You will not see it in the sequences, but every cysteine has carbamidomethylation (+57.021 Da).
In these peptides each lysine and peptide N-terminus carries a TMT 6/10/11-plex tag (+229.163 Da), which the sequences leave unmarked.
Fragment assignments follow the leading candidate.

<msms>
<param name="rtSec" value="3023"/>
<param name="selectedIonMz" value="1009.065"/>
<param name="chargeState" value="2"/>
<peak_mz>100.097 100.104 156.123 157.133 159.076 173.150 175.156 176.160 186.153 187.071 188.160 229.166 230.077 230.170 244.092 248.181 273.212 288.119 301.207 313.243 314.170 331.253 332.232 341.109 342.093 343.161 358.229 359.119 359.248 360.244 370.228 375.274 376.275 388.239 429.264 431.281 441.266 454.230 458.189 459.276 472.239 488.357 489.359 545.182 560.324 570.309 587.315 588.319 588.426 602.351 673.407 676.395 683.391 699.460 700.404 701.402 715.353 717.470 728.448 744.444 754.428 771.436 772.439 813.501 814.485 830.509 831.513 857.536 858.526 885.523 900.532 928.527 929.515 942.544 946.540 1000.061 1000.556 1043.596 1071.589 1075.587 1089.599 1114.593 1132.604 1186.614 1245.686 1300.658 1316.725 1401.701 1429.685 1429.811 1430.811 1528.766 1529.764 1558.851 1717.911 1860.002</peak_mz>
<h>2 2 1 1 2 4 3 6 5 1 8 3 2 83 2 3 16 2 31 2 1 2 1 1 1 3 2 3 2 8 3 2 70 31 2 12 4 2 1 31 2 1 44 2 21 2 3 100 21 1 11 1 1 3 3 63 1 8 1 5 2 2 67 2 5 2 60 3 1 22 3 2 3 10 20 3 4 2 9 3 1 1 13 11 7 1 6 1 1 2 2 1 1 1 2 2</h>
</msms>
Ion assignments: 376.275 (y(1)), 489.359 (y(2)), 588.426 (y(3)), 717.470 (y(4)), 831.513 (y(5)), 946.540 (y(6)), 1075.587 (y(7)), 1132.604 (y(8)), 1245.686 (y(9)), 1316.725 (y(10)), 1429.811 (y(11)), 1558.851 (y(12)), 301.207 (b(1)), 388.239 (b(2)), 459.276 (b(3)), 588.319 (b(4)), 701.402 (b(5)), 772.439 (b(6)), 885.523 (b(7)), 942.544 (b(8)), 1071.589 (b(9)), 1186.614 (b(10)), 1300.658 (b(11)), 1528.766 (b(13)), 359.248 (y(1)-17), 699.460 (y(4)-18), 813.501 (y(5)-18), 814.485 (y(5)-17), 928.527 (y(6)-18), 929.515 (y(6)-17), 1114.593 (y(8)-18), 370.228 (b(2)-18), 441.266 (b(3)-18), 570.309 (b(4)-18), 683.391 (b(5)-18), 754.428 (b(6)-18), 273.212 (a(1)), 360.244 (a(2)), 431.281 (a(3)), 560.324 (a(4)), 673.407 (a(5)), 744.444 (a(6)), 1043.596 (a(9)), 1000.061 (parent-18^2), 1000.556 (parent-17^2), 159.076 (SA internal), 187.071 (GE internal), 230.077 (N[+0.9840]N internal), 244.092 (NE internal), 288.119 (SAE internal), 314.170 (AEL internal), 341.109 (EN[+0.9840]N-18 internal), 343.161 (NEV internal), 359.119 (EN[+0.9840]N internal), 458.189 (N[+0.9840]NEV internal), 230.170 (intact tag), 1430.811 (y(11) isotope), 1529.764 (b(13) isotope)
Candidates:
  ASAELALGEN[+0.9840]NEVLK, 99%
Modifications: deamidation on N10
Elemental formula: C82[13C]8H151N19[15N]2O30
Share of listed intensity explained: 91%
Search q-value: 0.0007
Protein: Aspartate aminotransferase, mitochondrial (Got2, P05202)
Precursor neutral mass: 2016.115 Da
Order taken from the database: none

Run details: The sample is from Mus musculus. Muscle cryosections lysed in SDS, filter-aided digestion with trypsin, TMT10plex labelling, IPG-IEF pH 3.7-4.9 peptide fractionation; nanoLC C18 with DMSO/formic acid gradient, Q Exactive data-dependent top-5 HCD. Recorded for this sample: strain: C57BL/6 background; material: tibialis anterior muscle; health: mixed: healthy and Duchenne muscular dystrophy models; time: 16 weeks of age; multiplexed genotypes: wild type, mdx, mdx52 (3 mice each); fraction: IEF fraction 11. Peptides were generated by digestion with trypsin. The fragmentation method was HCD, and the measurements were made on Q Exactive.